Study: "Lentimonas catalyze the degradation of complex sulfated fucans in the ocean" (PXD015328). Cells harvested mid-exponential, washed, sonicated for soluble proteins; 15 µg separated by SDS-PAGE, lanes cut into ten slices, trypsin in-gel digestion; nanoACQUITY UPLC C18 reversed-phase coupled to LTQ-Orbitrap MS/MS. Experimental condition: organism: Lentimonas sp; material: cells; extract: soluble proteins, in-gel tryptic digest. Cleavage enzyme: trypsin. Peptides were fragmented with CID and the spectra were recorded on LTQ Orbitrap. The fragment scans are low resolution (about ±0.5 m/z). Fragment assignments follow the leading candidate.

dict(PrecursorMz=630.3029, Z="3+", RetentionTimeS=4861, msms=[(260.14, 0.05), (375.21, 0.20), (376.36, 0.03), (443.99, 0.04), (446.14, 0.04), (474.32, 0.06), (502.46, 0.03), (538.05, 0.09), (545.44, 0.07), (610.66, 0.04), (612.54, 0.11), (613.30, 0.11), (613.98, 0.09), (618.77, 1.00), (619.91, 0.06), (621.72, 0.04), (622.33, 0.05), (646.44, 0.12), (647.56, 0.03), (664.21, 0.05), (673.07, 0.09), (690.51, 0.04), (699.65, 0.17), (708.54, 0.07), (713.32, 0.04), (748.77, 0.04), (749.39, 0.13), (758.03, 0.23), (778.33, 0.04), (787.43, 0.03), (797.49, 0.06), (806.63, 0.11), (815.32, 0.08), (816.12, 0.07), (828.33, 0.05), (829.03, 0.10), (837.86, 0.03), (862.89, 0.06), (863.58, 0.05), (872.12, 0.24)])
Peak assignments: 872.12 b_16 2+, 758.03 b_14 2+, 375.21 y_3, 646.44 y_6, 613.30 b_11-H2O 2+, 806.63 b_15-H2O 2+, 538.05 y_10 2+, 673.07 b_12 2+, 545.44 y_5, 474.32 y_4, 862.89 b_16-H2O 2+, 622.33 b_11 2+, 260.14 y_2, 713.32 y_13 2+, 446.14 b_4-H2O, 502.46 y_9 2+, 647.56 y_6 isotope, 376.36 y_3 isotope
First choice: SQTFSTYADNQTAVDIK [firm, 99%]
Modified residues: none; Theoretical neutral mass: 1887.8850 Da; Share of listed intensity explained: 41%; Bonds covered: 9 of 16; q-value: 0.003; Observed mass: 1887.887 Da